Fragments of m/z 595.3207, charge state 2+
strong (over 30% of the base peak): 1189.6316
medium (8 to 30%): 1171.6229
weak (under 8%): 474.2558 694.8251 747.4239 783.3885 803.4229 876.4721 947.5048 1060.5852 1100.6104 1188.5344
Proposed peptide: ELAEKEK(hib)EK (20%); else ELAEK(hib)EKEK (15%)
The site of the modification is ambiguous.
Annotation (best match): 747.4239 = y5 | 876.4721 = y6 +E | 947.5048 = y7 +A | 474.2558 = y7++ | 1060.5852 = y8 +L | 1189.6316 = p

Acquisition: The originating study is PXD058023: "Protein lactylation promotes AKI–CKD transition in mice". The sample is from Mus musculus. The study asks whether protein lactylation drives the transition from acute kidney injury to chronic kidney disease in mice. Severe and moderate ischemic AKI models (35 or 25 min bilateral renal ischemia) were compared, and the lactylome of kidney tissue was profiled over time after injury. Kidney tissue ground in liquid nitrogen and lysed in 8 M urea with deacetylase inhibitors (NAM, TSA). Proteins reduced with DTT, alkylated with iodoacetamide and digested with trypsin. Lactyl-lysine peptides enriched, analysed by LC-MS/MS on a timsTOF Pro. Recorded for this sample: material: kidney. Proteins were subjected to digestion with trypsin. The instrument used was timsTOF Pro. Charge deconvolution was applied to those fragments whose charge was readable.